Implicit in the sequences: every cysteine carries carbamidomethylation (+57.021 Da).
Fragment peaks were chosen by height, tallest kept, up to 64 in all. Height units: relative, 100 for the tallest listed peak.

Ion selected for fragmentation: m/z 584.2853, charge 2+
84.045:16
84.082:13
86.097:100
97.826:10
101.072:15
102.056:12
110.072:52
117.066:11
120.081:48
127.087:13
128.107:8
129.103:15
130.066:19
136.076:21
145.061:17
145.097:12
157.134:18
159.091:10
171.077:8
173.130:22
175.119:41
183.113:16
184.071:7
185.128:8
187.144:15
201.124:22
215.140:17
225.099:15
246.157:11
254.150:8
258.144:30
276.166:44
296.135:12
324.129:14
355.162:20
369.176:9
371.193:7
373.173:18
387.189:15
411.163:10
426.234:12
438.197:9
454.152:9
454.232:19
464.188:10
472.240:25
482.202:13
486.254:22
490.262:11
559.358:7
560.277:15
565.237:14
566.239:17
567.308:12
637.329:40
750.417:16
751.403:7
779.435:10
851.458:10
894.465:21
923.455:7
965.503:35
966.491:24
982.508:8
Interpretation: GSGDTLFVDTR (prob. 0.99)
PTMs: none; Formula: C49H78N14O19; Explained intensity: 34%; Bonds covered: 8 of 10; Order taken from the database: G1-S2, V8-D9
Fragment annotation: imm(L/I) at 86.097, a2 at 117.066, imm(F) at 120.081, b2 at 145.061, y1 at 175.119, b3-18 at 184.071, y2 at 276.166, internal GDTL at 387.189, y7^2 at 426.234, y4 at 490.262, y5 at 637.329, y6 at 750.417, y7 at 851.458, y8 at 966.491

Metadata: Sample organism: Pseudomonas aeruginosa BWHPSA046. Protein cleavage by trypsin. Measured on Q Exactive Plus. Multiply charged fragments may be listed at their singly charged m/z, since the data were charge-deconvoluted.